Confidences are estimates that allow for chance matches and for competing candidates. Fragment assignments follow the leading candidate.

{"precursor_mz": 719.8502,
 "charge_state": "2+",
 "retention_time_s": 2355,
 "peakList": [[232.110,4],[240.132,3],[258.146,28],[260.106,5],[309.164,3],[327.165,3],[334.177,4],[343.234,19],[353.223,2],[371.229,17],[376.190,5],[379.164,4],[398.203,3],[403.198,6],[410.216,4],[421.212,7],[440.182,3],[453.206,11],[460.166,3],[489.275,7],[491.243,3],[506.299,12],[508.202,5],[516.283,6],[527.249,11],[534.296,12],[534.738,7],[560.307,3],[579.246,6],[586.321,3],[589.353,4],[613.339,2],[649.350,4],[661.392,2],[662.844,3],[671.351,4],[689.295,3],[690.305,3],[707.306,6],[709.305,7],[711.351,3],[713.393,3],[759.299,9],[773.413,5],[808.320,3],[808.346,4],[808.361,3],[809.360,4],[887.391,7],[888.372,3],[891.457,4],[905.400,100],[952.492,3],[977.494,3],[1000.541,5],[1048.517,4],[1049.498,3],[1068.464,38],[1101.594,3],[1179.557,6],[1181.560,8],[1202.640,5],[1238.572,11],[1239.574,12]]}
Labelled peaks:
- y3 +CEK, 379.164
- y4 +E, 508.202
- y5 +A, 579.246
- y6 +Q, 707.306
- y7 +T, 808.346
- y8 +P, 905.400
- y8++, 453.206
- y9 +Y, 1068.464
- y9++, 534.738
- y10 +L, 1181.560
- y11 +G, 1238.572
- b3 +SLG, 258.146
- b4 +L, 371.229
- b5 +Y, 534.296
- y6-H2O, 689.295
- y8-H2O, 887.391
- y8-NH3, 888.372
- b3-H2O, 240.132
- b4-H2O, 353.223
- b5-H2O, 516.283
- b6-H2O, 613.339
- a4, 343.234
- a5, 506.299
- int(PTQ), 327.165
- int(GLY), 334.177
- int(PTQA), 398.203
- int(PTQAE), 527.249
- y11 iso1, 1239.574
Interpretation: SLGLYPTQAECEK [50%] or SLGIYPTQAECEK [50%]
The I/L forms fit the peaks equally well.
Neutral mass: 1437.686 Da

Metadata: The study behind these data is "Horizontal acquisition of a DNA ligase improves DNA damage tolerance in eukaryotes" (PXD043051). Origin (species): Adineta vaga. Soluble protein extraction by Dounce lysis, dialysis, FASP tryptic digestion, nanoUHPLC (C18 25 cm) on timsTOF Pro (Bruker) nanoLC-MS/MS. Recorded for this sample: material: whole animal soluble protein extract. Peptides were produced with trypsin as the protease. The instrument used was timsTOF Pro.